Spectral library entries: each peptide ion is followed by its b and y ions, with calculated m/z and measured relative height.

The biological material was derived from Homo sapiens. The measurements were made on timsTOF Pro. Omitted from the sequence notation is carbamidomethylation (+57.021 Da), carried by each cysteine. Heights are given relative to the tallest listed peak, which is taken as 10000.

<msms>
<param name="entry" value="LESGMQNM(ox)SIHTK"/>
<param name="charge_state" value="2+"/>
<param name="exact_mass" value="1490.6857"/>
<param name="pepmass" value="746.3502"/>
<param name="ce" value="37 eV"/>
<mass>248.160 330.166 385.219 387.187 498.303 518.228 585.336 646.286 732.371 760.329 846.414 974.472 1105.513 1162.534 1249.566</mass>
<h>7808 7124 6782 10000 5342 7329 7329 7397 2808 5342 5137 4177 2944 5889 8149</h>
<label>"y2" "b3" "y3" "b4" "y4" "b5" "y5" "b6" "y6" "b7" "y7" "y8" "y9" "y10" "y11"</label>
</msms>

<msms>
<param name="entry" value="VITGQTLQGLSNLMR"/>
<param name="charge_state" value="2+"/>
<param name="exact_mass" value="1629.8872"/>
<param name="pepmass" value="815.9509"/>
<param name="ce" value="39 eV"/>
<mass>306.159 314.207 371.229 499.287 533.286 620.318 713.419 733.403 790.424 841.478 898.499 918.483 1011.583 1031.567 1098.615 1132.614 1260.673 1317.694 1325.742 1418.742</mass>
<h>5156 8491 4792 3386 2135 4895 3645 4531 10000 3750 5103 3855 3230 3958 3230 1406 4688 4167 3906 2864</h>
<label>"y2" "b3" "b4" "b5" "y4" "y5" "b7" "y6" "y7" "b8" "b9" "y8" "b10" "y9" "b11" "y10" "y11" "y12" "b13" "y13"</label>
</msms>

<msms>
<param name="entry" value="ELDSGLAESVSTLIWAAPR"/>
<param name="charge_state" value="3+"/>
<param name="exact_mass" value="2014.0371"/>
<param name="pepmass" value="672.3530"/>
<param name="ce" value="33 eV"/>
<mass>357.208 414.246 445.193 600.325 615.298 686.336 713.409 815.378 826.493 902.410 1001.479 1200.674</mass>
<h>8418 8057 6475 5684 5254 3167 10000 2158 9424 5254 9785 4460</h>
<label>"y6++" "y4" "b4" "y5" "b6" "b7" "y6" "b8" "y7" "b9" "b10" "y11"</label>
</msms>

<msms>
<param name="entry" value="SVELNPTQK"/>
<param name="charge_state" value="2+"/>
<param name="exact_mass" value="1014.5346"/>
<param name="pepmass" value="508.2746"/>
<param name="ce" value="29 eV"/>
<mass>316.150 376.219 473.272 587.315 700.399 829.441</mass>
<h>9297 3948 10000 3157 3948 4561</h>
<label>"b3" "y3" "y4" "y5" "y6" "y7"</label>
</msms>

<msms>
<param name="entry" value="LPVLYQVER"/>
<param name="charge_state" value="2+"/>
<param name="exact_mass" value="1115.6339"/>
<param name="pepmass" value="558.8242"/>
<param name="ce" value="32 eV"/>
<mass>310.213 423.297 531.289 694.352 807.436 906.504 1003.557</mass>
<h>4521 3821 5542 2676 10000 4141 3567</h>
<label>"b3" "b4" "y4" "y5" "y6" "y7" "y8"</label>
</msms>